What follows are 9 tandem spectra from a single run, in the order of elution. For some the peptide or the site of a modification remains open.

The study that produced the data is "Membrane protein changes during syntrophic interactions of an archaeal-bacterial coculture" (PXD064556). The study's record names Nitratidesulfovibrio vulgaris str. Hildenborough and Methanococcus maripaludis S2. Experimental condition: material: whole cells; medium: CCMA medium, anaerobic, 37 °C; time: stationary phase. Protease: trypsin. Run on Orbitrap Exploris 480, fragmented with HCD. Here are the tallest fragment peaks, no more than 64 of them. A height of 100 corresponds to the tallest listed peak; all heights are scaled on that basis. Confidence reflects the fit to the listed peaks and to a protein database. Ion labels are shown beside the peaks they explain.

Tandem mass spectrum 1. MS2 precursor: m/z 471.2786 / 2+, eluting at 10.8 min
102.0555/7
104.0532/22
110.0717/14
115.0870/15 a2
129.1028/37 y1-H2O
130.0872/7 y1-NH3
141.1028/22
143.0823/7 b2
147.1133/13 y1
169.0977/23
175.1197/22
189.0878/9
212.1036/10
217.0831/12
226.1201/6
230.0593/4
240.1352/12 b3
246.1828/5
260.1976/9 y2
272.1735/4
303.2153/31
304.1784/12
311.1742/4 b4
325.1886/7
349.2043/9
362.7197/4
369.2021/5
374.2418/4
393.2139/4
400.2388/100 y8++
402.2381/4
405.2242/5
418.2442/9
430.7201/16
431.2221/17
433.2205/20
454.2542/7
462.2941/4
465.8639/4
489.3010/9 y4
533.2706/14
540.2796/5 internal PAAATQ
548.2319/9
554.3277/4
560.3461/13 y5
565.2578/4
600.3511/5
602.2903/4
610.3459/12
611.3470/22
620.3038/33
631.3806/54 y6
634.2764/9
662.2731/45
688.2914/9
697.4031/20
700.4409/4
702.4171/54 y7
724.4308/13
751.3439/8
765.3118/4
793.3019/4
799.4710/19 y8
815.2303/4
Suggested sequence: AAPAAATQLK, 0.99

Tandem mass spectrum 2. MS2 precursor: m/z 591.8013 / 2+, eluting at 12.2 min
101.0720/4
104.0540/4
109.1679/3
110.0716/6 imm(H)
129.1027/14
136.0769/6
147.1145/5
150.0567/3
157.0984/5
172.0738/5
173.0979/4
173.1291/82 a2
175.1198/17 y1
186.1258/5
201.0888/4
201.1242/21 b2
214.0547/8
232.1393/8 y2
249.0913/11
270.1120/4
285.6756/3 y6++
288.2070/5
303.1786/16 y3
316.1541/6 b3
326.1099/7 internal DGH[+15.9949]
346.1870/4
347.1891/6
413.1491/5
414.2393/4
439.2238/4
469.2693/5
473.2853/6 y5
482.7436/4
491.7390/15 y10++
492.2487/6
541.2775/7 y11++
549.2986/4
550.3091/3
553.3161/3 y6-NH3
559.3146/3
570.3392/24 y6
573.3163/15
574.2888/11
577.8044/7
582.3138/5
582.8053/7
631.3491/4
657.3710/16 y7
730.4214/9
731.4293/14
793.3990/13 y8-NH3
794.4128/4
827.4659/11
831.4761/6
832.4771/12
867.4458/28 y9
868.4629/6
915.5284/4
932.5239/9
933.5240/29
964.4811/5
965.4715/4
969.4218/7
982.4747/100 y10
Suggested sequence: TVDGH[+15.9949]SPGLAGR, 0.75

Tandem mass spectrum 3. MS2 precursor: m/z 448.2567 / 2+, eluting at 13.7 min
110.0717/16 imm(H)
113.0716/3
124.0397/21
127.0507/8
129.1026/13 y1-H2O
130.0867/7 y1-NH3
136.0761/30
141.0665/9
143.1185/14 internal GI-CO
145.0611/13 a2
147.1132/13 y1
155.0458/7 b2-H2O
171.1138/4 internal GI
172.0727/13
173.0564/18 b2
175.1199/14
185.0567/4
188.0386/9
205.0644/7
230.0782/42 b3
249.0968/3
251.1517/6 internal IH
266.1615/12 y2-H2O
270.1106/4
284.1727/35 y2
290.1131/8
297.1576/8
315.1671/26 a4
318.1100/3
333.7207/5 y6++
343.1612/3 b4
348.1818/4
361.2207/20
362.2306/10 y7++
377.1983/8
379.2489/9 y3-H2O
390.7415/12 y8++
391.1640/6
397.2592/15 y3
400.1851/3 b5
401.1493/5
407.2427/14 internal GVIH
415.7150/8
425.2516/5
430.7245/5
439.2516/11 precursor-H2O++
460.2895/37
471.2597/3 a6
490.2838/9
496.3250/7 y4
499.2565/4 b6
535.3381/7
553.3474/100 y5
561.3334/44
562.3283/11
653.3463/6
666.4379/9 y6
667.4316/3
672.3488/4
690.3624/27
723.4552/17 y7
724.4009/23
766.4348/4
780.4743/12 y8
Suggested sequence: N[+0.9840]GGIGVIHK, 0.99

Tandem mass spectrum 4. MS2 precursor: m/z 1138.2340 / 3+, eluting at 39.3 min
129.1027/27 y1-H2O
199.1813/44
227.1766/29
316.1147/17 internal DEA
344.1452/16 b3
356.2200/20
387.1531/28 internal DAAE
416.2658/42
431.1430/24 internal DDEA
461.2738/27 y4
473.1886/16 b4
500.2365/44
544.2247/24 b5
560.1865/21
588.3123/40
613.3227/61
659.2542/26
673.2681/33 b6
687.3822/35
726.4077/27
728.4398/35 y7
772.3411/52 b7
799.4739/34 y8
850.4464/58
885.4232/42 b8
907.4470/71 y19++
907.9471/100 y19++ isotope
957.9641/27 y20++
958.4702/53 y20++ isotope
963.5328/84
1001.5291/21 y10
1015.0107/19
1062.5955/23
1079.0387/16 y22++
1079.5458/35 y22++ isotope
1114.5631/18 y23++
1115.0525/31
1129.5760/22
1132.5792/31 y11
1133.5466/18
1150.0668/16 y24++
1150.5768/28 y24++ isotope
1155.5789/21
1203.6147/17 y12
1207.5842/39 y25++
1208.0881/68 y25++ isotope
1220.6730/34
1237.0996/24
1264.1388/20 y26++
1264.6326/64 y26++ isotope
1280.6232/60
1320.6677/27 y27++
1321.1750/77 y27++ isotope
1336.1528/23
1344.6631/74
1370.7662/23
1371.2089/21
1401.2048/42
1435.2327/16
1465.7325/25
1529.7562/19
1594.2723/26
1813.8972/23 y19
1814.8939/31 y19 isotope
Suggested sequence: LDDEAEVLIDAAEITPGEGAAQAMSDAPAVKEGK at M+1, 0.99

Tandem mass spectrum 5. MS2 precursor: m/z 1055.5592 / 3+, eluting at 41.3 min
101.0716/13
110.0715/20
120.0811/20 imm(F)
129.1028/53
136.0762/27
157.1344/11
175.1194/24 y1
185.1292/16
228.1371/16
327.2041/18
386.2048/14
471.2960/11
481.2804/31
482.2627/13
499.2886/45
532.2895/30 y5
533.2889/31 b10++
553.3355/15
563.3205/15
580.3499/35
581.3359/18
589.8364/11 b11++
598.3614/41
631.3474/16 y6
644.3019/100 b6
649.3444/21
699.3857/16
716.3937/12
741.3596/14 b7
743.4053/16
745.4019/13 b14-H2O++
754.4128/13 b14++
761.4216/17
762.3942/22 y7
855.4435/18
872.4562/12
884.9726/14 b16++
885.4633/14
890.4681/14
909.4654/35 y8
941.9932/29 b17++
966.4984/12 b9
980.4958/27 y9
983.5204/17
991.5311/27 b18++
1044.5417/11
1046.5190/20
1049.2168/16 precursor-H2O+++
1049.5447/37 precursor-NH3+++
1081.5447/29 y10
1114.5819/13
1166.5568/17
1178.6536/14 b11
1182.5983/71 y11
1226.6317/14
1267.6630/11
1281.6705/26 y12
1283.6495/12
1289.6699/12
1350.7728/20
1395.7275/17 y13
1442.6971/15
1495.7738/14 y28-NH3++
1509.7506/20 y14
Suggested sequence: RAEGTEPPKVIVTEFNNVTTAFMVSGVNR at M+1, 0.99

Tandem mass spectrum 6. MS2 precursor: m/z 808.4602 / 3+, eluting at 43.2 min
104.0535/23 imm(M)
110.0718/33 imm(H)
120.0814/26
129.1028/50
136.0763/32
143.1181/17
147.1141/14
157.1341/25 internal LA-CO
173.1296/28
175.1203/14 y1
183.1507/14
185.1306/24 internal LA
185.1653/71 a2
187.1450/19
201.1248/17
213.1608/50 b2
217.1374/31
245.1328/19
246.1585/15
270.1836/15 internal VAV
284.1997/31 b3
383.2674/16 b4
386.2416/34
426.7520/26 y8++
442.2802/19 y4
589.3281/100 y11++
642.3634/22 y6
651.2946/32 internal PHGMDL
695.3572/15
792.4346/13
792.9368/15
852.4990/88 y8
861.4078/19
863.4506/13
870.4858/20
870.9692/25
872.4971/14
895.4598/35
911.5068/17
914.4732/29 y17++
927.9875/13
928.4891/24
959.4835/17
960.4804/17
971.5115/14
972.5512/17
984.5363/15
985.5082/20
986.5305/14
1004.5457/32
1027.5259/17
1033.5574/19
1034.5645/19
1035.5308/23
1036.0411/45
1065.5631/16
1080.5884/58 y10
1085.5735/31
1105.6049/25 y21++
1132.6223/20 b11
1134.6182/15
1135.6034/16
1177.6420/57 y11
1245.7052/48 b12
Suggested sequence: LVAVVLPHGMDLPPMPLAEGLPR at M+1, 0.99

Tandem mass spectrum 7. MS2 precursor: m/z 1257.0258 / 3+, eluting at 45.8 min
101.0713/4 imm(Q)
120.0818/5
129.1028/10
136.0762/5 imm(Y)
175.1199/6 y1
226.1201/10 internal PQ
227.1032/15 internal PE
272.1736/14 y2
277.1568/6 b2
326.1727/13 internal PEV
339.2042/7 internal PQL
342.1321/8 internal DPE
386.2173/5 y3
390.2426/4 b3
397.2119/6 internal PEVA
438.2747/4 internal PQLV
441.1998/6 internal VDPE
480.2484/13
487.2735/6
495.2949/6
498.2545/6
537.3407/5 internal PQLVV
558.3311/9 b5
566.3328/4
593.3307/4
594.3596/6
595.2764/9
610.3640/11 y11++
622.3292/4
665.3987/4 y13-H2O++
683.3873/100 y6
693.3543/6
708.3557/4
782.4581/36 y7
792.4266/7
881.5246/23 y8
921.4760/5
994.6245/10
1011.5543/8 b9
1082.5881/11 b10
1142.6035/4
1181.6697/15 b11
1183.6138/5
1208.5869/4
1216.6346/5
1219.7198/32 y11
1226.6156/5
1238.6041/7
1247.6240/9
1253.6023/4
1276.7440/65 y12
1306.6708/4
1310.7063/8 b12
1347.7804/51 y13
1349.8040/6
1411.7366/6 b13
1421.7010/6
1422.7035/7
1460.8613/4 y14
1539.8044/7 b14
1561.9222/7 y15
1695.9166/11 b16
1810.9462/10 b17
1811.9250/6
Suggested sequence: YLLPAPQDLAVETQGVDPEVATIAGPQLVVPVTNPR at M+1, 0.98

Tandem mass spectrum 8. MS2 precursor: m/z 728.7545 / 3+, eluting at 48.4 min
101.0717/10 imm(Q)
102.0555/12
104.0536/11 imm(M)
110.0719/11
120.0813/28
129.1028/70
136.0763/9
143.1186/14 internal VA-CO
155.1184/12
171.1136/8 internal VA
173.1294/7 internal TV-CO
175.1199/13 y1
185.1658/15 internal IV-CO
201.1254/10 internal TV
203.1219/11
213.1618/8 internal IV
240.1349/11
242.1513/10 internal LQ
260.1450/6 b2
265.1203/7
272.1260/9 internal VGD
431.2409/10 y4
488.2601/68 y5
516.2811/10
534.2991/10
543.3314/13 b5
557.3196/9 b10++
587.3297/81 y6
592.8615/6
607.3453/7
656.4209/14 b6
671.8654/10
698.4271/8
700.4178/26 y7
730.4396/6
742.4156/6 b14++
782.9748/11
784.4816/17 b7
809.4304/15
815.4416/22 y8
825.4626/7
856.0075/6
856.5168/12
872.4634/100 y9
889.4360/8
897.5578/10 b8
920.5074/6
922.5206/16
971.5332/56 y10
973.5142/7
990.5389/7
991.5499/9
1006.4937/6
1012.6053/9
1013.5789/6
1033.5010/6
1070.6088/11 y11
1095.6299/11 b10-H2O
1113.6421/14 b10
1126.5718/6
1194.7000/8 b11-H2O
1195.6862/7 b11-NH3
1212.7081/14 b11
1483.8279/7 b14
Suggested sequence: MKVALLQIDTVVGDIVGNAAR at M+1, 0.98

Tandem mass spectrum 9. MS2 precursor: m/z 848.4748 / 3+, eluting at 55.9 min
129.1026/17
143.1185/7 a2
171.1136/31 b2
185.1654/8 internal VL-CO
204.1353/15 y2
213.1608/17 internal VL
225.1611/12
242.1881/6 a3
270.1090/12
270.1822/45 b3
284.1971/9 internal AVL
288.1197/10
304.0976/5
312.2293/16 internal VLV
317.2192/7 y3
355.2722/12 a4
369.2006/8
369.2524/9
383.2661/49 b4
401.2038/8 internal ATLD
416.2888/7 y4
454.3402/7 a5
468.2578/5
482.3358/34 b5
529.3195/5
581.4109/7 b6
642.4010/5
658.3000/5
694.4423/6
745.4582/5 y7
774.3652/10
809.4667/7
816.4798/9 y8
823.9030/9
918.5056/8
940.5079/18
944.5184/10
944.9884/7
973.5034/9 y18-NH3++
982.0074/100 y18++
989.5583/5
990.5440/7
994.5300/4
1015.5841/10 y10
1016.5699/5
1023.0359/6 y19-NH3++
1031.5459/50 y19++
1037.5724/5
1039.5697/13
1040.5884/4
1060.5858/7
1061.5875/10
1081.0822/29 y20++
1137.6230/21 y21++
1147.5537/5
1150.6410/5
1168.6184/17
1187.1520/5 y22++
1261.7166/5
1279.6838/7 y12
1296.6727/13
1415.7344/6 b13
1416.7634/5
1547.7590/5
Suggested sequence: VAVLVVPTNEELEIAQATLDVLKG, carrying a sodium ion in place of a proton (+21.982 Da) at an undetermined site, 0.90